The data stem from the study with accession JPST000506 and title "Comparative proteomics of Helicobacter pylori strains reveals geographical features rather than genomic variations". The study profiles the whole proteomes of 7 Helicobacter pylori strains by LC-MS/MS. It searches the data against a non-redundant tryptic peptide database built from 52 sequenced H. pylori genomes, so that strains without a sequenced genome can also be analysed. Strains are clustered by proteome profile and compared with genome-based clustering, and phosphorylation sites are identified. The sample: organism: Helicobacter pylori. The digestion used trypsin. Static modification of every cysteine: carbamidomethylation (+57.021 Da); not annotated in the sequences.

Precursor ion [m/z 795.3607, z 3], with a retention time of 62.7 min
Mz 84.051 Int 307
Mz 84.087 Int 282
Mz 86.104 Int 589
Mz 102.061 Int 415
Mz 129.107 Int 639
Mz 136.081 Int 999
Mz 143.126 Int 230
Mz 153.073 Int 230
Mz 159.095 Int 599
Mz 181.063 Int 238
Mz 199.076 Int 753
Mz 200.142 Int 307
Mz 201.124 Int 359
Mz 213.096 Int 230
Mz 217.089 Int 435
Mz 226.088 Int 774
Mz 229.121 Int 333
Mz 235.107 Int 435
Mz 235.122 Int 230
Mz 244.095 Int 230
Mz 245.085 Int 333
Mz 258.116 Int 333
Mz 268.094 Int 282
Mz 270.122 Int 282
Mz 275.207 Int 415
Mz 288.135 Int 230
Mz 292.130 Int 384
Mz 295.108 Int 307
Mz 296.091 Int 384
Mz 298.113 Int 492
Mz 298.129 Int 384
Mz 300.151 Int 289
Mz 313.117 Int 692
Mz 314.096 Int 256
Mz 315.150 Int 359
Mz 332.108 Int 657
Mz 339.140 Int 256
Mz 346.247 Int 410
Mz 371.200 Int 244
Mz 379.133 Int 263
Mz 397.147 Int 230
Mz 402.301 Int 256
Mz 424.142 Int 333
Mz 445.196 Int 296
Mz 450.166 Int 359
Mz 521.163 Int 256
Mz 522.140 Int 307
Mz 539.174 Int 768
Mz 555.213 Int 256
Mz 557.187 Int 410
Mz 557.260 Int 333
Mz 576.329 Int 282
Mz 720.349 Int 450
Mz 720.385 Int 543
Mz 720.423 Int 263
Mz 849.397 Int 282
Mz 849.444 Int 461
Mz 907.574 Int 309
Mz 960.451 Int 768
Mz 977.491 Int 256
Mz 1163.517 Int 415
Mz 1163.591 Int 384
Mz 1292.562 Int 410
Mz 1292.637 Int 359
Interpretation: ENSEDIYAGIEWQEGSTEAKK
Chance of being right: 0.90
Mods: none; Monoisotopic mass: 2383.0816 Da; Matched intensity: 34%; Stretches of unproven order: E1-N2, S3-I10, G15-S16, T17-E18
Interpreted peaks:
imm. W: 159.095
b2-H2O: 226.088
b2: 244.095
y2: 275.207
internal YAG: 292.130
b3-H2O: 313.117
b3-NH3: 314.096
internal SED: 332.108
y3: 346.247
internal AGIE: 371.200
internal SEDI: 445.196
b5-H2O: 557.187
y5: 576.329
y7: 720.385
y8: 849.444
y9-NH3: 960.451
y9: 977.491
y10: 1163.591
y11: 1292.637